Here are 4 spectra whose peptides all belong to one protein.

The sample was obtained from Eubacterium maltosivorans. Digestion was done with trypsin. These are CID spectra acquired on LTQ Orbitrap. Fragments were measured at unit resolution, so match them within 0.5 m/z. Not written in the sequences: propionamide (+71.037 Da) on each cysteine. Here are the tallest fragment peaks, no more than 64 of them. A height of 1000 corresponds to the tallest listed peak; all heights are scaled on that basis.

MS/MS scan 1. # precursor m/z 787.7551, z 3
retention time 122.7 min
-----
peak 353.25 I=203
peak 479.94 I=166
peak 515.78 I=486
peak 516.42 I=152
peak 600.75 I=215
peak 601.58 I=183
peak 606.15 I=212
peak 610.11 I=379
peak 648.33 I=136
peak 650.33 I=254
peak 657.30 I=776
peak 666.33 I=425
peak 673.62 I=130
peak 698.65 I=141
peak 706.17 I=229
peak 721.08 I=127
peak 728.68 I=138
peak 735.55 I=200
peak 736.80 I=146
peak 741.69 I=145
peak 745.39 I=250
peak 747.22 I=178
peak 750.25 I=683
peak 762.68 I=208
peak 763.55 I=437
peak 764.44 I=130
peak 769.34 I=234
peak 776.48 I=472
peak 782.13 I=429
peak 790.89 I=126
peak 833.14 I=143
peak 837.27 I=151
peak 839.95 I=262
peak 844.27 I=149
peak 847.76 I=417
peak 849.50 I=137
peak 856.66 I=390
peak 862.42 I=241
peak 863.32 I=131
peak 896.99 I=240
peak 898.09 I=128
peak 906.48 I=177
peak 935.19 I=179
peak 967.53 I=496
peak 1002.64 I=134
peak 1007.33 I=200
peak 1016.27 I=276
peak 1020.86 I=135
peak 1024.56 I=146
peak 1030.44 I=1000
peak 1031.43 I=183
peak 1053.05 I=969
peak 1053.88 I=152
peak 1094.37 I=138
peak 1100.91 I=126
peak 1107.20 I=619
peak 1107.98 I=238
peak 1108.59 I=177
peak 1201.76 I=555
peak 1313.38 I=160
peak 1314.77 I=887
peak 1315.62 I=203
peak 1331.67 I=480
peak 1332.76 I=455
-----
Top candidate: QEGIGYITRAELPAVIVNMMR (prob. 0.99)
Ion assignments: y9+ 1030.44, y19++ 1053.05, b12-H2O++ 657.30, b14++ or y13++ 750.25, y17++ 967.53, y9++ 515.78, b12+ 1331.67, b12+ iso1 1332.76, y6+ 763.55, parent-H2O+++ 782.13, b12++ 666.33, b16++ 856.66, b11++ 610.11, y5+ 650.33, y6-H2O+ or y20+++ 745.39, y7+ or b8+ 862.42, b17-H2O++ 896.99, b11-H2O++ 600.75, y9+ iso1 1031.43, b17++ 906.48, y18++ 1024.56, b20++ 1094.37, b6+ 648.33, y6+ iso1 764.44, b15-H2O++ 790.89

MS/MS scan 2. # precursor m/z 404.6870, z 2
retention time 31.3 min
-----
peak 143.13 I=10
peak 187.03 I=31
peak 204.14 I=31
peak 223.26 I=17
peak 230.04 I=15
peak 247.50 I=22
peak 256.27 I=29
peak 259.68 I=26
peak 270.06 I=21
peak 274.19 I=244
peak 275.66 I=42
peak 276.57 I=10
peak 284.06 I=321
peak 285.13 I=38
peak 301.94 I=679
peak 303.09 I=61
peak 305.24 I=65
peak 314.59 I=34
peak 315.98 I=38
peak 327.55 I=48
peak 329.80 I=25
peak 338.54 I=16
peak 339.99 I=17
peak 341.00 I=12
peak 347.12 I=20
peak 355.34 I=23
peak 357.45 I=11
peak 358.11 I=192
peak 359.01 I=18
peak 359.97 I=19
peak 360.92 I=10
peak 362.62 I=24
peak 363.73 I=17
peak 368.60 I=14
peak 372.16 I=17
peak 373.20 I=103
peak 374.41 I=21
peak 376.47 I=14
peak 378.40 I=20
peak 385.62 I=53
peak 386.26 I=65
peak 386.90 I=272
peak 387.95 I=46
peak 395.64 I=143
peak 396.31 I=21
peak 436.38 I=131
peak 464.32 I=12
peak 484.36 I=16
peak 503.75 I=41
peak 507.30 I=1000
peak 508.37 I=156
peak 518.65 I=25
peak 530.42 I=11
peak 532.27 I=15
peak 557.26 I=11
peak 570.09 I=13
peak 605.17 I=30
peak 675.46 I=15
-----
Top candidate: DWAMTGK (prob. 0.99)
Ion assignments: y5+ 507.30, b2+ 301.94, b2-H2O+ 284.06, a2+ 274.19, y5+ iso1 508.37, parent-H2O++ 395.64, y4+ 436.38, b3+ 373.20, y3+ 305.24, y2+ 204.14, b5+ 605.17

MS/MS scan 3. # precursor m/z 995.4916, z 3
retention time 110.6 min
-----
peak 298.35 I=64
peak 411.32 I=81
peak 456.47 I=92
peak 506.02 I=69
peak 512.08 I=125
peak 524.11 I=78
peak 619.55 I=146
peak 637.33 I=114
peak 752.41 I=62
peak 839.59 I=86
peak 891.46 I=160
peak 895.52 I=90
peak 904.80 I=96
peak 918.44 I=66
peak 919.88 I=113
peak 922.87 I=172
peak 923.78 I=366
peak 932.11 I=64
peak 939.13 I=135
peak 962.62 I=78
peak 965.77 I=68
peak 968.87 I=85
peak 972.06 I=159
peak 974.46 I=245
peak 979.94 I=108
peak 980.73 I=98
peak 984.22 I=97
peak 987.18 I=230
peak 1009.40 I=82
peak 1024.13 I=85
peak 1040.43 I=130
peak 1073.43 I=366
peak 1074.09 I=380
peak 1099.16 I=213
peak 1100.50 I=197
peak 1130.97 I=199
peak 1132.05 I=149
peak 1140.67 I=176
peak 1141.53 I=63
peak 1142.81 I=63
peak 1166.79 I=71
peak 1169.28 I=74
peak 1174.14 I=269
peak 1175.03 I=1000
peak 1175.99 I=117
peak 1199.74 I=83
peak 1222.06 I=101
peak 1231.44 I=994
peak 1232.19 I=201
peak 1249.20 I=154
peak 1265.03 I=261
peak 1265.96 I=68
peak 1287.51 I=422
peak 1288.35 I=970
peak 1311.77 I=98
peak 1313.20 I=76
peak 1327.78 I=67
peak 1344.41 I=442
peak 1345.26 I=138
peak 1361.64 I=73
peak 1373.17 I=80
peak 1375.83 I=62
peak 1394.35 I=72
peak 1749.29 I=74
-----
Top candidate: TPVIILSDGMIGQM[+15.9949]M[+15.9949]EPVEFNYRPSK (prob. 0.98)
Ion assignments: y21++ 1231.44, y23++ 1344.41, y22++ 1287.51, y18++ 1073.43, b17++ 923.78, y19++ 1130.97, b11+ 1140.67, y15++ 922.87, y8+ 1040.43, b6+ 637.33, y16++ 979.94, y21-H2O++ 1222.06, y7++ 456.47, b8+ 839.59, b10-H2O+ 1009.40, b4+ 411.32, b5+ 524.11, b23++ 1327.78, b3+ 298.35, b11+ iso1 1141.53

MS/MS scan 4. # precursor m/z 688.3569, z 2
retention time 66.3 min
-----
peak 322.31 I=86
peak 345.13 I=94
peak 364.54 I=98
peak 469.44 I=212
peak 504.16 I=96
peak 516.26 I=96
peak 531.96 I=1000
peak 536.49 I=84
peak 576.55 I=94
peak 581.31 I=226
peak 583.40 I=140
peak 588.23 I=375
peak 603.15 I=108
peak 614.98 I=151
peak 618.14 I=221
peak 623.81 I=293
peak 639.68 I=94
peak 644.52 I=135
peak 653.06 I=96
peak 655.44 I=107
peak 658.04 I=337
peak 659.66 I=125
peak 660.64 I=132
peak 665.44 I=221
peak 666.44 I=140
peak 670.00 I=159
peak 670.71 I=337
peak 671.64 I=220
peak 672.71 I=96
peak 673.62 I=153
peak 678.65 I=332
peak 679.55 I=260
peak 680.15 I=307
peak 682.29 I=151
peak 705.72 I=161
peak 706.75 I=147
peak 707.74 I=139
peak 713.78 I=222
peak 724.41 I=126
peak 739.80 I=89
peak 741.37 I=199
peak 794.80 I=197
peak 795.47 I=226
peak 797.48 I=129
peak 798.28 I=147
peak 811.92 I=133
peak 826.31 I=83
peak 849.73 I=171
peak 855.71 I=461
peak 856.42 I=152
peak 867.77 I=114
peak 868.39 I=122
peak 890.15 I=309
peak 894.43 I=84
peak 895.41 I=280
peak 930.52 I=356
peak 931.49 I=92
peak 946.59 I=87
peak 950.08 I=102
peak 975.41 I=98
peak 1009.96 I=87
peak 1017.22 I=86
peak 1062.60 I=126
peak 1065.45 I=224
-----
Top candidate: AELPAVIVNM[+15.9949]M[+15.9949]R (prob. 0.99)
Ion assignments: y9++ 531.96, y10++ 588.23, y6+ 795.47, b6+ 581.31, y3+ 469.44, y5+ 682.29, y4+ 583.40, y9+ 1062.60, y11++ 653.06, y2+ 322.31, y7+ 894.43

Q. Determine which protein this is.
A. 3-methyl-2-oxobutanoate dehydrogenase subunit VorB (CPZ25_019420, A0A4P9CEP2).

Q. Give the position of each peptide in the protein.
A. QEGIGYITRAELPAVIVNMMR (86-106), AELPAVIVNMMR (95-106), TPVIILSDGMIGQMMEPVEFNYRPSK (162-187), DWAMTGK (193-199).

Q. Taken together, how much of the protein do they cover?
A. The peptides cover 54 of the 355 residues, i.e. 15%.